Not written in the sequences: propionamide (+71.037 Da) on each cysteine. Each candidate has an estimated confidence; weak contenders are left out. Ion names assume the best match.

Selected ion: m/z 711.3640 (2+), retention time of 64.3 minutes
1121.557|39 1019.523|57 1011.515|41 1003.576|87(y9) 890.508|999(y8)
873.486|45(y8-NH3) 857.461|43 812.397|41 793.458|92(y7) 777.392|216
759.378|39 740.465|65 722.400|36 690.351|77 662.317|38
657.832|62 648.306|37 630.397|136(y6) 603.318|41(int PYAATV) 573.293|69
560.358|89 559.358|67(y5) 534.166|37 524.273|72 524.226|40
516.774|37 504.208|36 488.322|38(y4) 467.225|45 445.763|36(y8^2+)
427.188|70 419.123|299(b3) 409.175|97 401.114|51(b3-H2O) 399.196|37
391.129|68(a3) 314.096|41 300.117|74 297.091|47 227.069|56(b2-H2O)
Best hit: EDCLPYAATVLR
Assignment confidence: almost certain
Chemical formula: C62H100N16O20S
Bond coverage: 6 of 11
Taxon: Homo sapiens
Neutral mass: 1420.713 Da

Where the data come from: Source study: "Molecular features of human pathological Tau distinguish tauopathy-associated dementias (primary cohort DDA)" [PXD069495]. Derived from Homo sapiens. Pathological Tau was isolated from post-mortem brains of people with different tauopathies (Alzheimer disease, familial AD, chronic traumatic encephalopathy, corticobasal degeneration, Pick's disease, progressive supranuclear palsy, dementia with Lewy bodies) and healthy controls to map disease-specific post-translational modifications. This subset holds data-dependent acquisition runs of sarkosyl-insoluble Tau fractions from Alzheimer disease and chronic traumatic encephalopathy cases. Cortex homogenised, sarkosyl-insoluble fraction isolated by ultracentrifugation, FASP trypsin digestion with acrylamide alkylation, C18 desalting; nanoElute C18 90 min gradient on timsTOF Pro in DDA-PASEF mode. Conditions of this sample: material: cerebral cortex; clinical group: Alzheimer disease; extract: sarkosyl-insoluble fraction. Digestion: trypsin. Instrument = timsTOF Pro.